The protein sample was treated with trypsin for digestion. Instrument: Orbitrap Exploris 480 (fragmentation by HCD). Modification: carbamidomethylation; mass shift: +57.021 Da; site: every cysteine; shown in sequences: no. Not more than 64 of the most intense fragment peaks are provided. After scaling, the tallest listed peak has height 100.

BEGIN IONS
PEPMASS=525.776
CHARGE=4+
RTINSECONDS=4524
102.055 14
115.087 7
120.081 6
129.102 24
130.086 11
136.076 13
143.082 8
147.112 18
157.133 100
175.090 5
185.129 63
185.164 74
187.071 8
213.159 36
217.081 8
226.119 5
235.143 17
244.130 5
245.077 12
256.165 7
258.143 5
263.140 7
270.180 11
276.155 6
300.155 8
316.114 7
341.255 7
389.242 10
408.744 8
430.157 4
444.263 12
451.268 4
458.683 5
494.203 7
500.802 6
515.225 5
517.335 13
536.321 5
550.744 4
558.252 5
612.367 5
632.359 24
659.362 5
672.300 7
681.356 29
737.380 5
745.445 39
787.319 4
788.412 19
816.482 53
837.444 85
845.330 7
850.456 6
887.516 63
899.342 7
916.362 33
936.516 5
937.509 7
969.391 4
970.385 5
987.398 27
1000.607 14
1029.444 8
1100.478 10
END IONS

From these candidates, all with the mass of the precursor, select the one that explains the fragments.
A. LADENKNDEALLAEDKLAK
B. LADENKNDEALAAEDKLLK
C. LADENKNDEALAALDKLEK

LADENKNDEALAALDKLEK, candidate C. Matched ions (b and y): 12 for A, 15 for B and 19 for C.

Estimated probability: 99%
Identified fragments:
y1 +K 147.112
y2 +E 276.155
y3 +L 389.242
y4 +K 517.335
y5 +D 632.359
y6 +L 745.445
y7 +A 816.482
y7²⁺ 408.744
y8 +A 887.516
y8²⁺ 444.263
y9 +L 1000.607
y9²⁺ 500.802
y10²⁺ +A 536.321
b2 +LA 185.129
b3 +D 300.155
b9 1029.444
b9²⁺ 515.225
b10 +A 1100.478
b10²⁺ 550.744
y1-H2O 129.102
y1-NH3 130.086
y2-H2O 258.143
a2 157.133
int AA-CO 115.087
int AA 143.082
int AD 187.071
int DE-CO 217.081
int DK 244.130
int DE 245.077
int ALA 256.165
int ADE 316.114
int ADEN 430.157
E immonium 102.055
Probably co-isolated: LVGVTEIYR, charge 2, m/z 525.30; its peaks: b2 213.159, b3 270.180, y3 451.268, y5 681.356, y7 837.444, y8 936.516